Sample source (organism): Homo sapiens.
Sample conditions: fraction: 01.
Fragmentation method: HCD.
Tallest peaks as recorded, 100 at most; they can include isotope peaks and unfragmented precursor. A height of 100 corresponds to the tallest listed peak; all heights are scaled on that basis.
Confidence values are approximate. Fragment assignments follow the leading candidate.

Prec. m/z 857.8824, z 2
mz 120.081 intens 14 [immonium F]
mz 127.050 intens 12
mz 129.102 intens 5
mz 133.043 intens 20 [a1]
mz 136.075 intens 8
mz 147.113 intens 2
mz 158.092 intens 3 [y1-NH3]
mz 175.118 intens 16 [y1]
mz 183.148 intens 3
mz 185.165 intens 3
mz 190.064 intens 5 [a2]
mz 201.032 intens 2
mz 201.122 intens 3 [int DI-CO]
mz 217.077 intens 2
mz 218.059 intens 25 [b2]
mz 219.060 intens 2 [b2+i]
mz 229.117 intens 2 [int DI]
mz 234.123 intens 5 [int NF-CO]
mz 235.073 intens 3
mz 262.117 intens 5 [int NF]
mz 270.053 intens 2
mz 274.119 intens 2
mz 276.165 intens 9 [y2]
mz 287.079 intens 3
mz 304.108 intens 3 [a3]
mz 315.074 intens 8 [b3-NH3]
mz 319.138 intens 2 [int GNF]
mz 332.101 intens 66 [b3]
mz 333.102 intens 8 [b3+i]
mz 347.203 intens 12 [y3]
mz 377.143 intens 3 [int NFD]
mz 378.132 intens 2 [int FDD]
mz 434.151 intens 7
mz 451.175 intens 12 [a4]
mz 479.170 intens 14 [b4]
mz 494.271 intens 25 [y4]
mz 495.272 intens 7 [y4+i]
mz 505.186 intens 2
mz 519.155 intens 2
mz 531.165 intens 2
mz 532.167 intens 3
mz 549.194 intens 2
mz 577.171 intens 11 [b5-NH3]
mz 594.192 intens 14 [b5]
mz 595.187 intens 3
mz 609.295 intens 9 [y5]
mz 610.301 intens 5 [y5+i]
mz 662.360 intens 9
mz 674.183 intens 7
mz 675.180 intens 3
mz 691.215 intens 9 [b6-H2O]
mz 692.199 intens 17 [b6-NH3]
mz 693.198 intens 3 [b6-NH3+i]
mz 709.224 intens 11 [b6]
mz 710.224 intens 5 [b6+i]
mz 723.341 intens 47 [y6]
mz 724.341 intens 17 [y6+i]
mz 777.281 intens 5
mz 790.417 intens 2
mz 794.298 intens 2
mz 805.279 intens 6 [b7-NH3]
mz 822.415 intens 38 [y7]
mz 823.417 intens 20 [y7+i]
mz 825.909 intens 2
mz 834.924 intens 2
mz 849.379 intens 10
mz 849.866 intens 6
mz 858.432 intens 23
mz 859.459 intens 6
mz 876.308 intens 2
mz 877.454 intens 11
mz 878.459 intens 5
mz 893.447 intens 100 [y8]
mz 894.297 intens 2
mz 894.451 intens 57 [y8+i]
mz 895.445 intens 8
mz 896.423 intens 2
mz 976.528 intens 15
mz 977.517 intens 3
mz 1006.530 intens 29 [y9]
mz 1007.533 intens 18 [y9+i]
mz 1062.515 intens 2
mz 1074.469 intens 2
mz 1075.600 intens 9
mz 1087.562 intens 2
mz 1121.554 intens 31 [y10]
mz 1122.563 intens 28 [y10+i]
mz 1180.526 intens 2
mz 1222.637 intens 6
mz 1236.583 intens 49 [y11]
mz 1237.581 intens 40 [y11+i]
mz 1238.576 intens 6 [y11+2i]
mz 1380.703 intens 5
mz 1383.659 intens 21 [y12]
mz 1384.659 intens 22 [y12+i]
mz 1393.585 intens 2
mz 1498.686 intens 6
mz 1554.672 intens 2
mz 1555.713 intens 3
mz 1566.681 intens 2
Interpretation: C(+57.02)GNFDDIAVNDFATR
Reliability: 99%
Calculated monoisotopic mass: 1713.7417 Da | Protein match: Mucin-5AC (MUC5AC, P98088) | Measured neutral mass: 1713.750 Da